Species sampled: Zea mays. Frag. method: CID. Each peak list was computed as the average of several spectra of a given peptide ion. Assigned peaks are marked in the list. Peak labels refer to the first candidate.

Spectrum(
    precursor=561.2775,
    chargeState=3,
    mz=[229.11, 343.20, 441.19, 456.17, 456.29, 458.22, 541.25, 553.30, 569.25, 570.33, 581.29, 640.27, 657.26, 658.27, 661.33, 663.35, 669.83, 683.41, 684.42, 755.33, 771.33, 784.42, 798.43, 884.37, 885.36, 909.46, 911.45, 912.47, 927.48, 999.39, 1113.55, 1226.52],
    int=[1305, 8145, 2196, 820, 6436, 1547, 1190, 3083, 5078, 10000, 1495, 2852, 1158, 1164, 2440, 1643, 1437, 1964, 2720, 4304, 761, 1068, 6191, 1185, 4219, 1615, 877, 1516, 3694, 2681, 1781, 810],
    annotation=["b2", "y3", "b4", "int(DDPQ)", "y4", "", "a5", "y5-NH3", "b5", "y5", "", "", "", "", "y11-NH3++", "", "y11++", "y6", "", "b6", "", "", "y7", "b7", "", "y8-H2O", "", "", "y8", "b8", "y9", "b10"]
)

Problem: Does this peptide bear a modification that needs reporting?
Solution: No, there is none to report.

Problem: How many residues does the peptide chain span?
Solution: The peptide has 14 residues.

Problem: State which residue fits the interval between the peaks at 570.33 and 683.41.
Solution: The interval measures 113.08 and matches leucine or isoleucine (L/I), residue mass 113.08.

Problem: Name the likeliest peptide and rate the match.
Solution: IDDPQWEDLNLPAR
Est. probability: 0.99

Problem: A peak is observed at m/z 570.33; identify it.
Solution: The ion y5 gives the peak at m/z 570.33; it corresponds to the last 5 residues (NLPAR), charge 1+.